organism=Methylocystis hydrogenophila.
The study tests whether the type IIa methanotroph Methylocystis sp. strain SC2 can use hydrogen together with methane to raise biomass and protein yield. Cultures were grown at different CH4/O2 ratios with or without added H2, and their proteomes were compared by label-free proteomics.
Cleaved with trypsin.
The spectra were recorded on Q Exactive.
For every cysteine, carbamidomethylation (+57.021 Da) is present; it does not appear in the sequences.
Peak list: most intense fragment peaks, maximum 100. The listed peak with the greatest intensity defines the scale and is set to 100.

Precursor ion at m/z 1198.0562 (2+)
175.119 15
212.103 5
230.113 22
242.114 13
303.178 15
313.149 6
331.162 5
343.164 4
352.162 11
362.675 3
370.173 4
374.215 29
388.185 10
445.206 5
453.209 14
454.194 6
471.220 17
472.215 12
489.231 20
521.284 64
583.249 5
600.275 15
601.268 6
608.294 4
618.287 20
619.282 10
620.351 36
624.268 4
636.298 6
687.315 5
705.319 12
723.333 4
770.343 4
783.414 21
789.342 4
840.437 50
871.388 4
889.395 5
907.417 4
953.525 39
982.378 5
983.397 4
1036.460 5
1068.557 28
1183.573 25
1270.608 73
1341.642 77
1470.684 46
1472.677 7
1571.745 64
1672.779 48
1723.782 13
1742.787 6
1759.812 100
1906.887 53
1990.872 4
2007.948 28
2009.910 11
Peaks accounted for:
y1+	175.119
internal TQ-H2O	212.103
internal TQ	230.113
b3-H2O+	242.114
y2+	303.178
internal TTQ-H2O	313.149
internal TTQ	331.162
b4-H2O+	370.173
y3+	374.215
b4+	388.185
b5-H2O+	471.220
b5+	489.231
y4+	521.284
b6-H2O+	618.287
y5+	620.351
b6+	636.298
b7-H2O+	705.319
b7+	723.333
y6+	783.414
y7+	840.437
b9-H2O+	907.417
y8+	953.525
b10-H2O+	1036.460
y9+	1068.557
y10+	1183.573
y11+	1270.608
y12+	1341.642
y13+	1470.684
y14+	1571.745
y15+	1672.779
y16-NH3+	1742.787
y16+	1759.812
y17+	1906.887
y18+	2007.948
Call: GTTQTFSTTEASDDLGYVFAQR (firm, 99%)
Mods: none
Molecular formula: C103H155N27O39
Bonds covered: 18 of 21
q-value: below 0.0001
From protein: TonB-dependent receptor (EHO51_18565, A0A3G8MAD8)
Residues: 531-552
Precursor neutral mass: 2394.098 Da
Residues whose order the peaks leave open: G1-Q4